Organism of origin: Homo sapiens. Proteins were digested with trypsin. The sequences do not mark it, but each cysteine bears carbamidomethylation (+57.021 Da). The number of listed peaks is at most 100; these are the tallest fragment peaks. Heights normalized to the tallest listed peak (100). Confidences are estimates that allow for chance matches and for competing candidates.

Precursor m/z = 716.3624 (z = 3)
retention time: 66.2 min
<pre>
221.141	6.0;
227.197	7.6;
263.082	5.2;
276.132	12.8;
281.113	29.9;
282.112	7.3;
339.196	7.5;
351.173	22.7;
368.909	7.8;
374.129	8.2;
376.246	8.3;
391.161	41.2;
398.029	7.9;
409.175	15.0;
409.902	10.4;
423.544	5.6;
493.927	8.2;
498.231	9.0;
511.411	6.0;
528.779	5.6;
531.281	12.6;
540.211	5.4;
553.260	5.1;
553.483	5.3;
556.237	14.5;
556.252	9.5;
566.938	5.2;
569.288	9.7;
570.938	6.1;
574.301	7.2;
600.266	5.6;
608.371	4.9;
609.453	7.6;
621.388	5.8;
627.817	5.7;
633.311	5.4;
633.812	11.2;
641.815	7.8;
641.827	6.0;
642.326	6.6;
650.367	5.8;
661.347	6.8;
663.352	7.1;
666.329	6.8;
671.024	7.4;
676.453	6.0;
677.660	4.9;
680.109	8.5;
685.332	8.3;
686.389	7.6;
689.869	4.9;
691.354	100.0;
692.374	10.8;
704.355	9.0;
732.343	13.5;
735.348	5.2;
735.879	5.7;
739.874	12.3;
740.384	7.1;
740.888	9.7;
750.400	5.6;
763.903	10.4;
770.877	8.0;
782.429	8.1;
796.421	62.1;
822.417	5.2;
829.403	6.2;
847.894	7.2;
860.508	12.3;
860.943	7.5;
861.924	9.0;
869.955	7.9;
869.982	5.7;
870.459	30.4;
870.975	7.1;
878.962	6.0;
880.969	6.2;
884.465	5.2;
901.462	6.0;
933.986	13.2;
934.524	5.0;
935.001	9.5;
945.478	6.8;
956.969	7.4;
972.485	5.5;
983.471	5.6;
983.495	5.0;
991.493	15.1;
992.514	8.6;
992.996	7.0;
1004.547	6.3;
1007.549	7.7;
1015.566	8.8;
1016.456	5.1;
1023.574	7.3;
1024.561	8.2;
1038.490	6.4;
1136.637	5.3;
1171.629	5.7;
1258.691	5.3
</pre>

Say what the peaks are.
y2 +DF 281.113, y3 +Q 409.175, y4 +F 556.237, b3 +NVH 351.173, b5 +FA 569.288, b6 +Y 732.343, b7 +P 829.403, b9²⁺ +AR 528.779, b11²⁺ +PE 641.815, b12²⁺ +V 691.354, b13²⁺ +P 739.874, b14²⁺ +I 796.421, b15²⁺ +F 869.955, b16²⁺ +Q 933.986, b17²⁺ +D 991.493, y3-H2O 391.161, b11-NH3²⁺ 633.311, b15-H2O²⁺ 860.943, a6 704.355

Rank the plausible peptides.
NVHFAYPARPEVPIFQDF
Confidence: 99%
Lower-ranked matches: none in contention

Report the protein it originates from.
ATP-binding cassette sub-family B member 10, mitochondrial (ABCB10, Q9NRK6), residues 496 to 513.

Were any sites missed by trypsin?
The peptide contains none.

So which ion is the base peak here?
Identity of m/z 691.354: b12²⁺ - the first 12 residues (NVHFAYPARPEV), charge 2+.

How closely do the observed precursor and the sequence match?
Taking 716.3618 as the calculated m/z, the error equals +0.8 ppm.